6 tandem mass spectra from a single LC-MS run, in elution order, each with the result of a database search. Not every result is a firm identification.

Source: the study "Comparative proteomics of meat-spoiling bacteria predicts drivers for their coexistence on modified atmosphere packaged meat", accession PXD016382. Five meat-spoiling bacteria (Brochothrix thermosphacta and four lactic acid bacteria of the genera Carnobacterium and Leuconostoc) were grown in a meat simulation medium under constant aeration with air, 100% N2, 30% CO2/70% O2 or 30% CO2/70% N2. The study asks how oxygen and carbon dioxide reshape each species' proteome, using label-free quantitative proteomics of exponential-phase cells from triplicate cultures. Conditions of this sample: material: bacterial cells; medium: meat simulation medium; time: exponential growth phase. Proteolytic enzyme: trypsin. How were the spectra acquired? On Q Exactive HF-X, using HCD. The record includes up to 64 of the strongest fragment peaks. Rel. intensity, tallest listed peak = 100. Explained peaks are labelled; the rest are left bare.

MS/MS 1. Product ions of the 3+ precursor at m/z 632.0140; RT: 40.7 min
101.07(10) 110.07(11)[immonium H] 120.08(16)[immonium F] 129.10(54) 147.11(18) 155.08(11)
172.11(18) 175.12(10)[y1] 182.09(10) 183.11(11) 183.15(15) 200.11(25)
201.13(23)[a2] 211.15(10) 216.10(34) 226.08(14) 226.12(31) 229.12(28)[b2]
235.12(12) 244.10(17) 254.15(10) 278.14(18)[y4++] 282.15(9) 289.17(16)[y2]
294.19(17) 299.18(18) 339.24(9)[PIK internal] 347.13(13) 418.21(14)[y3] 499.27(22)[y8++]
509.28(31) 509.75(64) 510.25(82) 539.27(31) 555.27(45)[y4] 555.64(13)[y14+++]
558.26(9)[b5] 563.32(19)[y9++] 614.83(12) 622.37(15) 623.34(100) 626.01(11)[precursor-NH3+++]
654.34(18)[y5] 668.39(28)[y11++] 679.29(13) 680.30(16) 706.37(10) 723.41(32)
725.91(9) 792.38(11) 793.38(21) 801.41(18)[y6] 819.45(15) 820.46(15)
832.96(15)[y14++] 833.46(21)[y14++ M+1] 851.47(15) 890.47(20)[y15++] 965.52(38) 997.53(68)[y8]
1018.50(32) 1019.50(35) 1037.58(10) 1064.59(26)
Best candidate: LDTNNPIKPVFVHENR selected as M+1
Assignment confidence: 99%
Chemical formula: C84H133N25O25
Theoretical neutral mass: 1891.9904 Da
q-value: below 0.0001

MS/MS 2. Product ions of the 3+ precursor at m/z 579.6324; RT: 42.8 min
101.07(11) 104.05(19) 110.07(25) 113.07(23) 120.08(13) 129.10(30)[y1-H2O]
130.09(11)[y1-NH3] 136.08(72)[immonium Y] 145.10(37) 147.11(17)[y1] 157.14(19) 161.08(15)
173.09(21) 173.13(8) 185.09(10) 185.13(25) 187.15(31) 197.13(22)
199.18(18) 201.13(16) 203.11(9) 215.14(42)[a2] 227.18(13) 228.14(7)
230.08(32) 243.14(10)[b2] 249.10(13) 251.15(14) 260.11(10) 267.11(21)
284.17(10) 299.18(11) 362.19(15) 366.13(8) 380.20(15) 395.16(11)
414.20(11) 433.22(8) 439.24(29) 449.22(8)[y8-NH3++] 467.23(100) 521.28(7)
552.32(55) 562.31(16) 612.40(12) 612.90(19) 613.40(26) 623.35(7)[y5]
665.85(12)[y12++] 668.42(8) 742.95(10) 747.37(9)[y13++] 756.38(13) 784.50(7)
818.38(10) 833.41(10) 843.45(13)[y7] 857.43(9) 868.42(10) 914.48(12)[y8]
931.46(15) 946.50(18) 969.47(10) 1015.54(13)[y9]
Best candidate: EIYSDITAGYYANKK selected as M+1
Assignment confidence: 95%
Chemical formula: C79H118N18O26
Theoretical neutral mass: 1734.8465 Da
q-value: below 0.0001

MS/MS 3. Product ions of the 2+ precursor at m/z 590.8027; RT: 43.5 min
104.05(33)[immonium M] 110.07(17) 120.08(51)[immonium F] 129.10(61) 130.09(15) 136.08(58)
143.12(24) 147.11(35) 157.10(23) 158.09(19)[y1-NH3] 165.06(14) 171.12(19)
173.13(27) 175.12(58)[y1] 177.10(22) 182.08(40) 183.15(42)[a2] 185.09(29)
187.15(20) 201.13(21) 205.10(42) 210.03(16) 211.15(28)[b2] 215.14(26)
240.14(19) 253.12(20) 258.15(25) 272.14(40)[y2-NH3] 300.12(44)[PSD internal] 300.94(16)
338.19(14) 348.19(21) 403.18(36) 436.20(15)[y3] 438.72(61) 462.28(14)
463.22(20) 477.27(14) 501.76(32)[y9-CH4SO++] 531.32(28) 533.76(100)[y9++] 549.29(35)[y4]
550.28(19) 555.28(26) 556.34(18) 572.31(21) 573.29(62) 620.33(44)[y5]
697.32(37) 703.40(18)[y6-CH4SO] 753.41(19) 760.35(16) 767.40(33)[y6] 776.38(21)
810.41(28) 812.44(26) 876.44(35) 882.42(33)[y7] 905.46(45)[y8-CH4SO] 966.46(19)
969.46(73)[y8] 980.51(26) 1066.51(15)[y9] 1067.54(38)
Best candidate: LPSDFALM[+15.9949]NR selected as M+1
Assignment confidence: 99%
Chemical formula: C51H82N14O16S
Theoretical neutral mass: 1178.5754 Da
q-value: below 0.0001

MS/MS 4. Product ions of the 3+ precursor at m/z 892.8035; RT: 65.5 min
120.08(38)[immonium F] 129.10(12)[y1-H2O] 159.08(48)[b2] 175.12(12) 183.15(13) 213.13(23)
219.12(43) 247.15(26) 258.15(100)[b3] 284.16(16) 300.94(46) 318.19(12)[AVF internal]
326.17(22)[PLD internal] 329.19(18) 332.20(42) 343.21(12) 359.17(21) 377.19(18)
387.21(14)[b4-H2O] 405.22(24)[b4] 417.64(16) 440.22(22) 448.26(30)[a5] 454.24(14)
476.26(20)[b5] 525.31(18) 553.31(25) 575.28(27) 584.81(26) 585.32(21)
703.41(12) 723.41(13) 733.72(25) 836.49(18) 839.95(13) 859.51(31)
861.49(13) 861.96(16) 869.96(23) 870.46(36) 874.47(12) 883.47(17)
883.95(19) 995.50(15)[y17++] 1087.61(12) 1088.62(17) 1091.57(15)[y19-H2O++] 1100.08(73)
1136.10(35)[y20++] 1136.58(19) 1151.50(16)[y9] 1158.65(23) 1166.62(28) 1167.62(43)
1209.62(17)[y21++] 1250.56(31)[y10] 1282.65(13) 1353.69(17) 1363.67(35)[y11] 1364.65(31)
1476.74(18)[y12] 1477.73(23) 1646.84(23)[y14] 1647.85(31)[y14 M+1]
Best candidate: SAVFAPLDN[+0.9840]IGLIIVDEEHETTYK selected as M+1
Assignment confidence: 75%
Alternatives: SAVFAPLDNIGLIIVDEEHETTYK selected as M+2 (15%)
Either deamidation, or the instrument picked a heavier isotope.
Protein's organism: Leuconostoc gelidum

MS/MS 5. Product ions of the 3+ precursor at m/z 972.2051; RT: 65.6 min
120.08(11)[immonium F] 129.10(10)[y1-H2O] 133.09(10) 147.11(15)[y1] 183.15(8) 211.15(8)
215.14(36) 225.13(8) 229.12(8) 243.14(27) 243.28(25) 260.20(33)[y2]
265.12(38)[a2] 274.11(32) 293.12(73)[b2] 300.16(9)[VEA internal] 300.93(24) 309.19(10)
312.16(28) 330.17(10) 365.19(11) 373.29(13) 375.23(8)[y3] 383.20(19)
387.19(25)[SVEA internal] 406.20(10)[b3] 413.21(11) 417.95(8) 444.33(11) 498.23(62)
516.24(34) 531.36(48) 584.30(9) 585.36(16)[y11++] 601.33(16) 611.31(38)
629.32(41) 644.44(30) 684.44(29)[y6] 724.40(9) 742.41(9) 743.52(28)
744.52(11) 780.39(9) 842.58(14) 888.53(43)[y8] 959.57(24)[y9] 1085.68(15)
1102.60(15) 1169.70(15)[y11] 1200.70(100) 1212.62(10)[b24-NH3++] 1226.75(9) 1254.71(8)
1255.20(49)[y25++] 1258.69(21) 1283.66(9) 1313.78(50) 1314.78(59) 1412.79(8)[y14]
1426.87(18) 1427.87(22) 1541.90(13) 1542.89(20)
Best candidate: EYIPSVEAGLKDSLN[+0.9840]AGPLAGFPLVDLK
Assignment confidence: 50%
Alternatives: EYIPSVEAGLKDSLNAGPLAGFPLVDLK selected as M+1 (35%)
Either deamidation, or the instrument picked a heavier isotope.

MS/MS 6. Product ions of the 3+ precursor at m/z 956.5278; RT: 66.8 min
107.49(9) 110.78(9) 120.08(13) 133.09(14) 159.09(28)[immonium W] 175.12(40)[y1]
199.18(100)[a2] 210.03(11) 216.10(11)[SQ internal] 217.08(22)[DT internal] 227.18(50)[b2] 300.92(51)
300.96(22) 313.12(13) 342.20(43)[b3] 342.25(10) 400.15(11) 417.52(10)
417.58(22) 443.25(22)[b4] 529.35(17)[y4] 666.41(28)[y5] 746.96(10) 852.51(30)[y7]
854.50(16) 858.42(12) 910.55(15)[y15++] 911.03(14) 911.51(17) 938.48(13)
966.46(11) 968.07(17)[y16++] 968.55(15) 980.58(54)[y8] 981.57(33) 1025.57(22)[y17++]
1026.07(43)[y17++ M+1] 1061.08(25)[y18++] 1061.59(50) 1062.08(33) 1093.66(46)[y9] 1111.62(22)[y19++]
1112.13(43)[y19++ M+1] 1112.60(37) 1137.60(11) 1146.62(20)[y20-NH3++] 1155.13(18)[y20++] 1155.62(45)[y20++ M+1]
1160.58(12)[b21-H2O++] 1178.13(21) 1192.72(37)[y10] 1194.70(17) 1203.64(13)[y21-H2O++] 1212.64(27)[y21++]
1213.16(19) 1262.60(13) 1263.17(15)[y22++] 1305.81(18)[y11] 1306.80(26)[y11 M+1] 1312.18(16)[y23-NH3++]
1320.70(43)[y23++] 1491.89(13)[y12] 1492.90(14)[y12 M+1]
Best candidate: LLDTN[+0.9840]STADDISQWLVIQSVHQLIR selected as M+1
Assignment confidence: 35%
Alternatives: LLDTNSTADDISQ[+0.9840]WLVIQSVHQLIR selected as M+1 (30%); LLDTNSTADDISQWLVIQSVHQLIR selected as M+2 (25%)
Either deamidation, or the instrument picked a heavier isotope.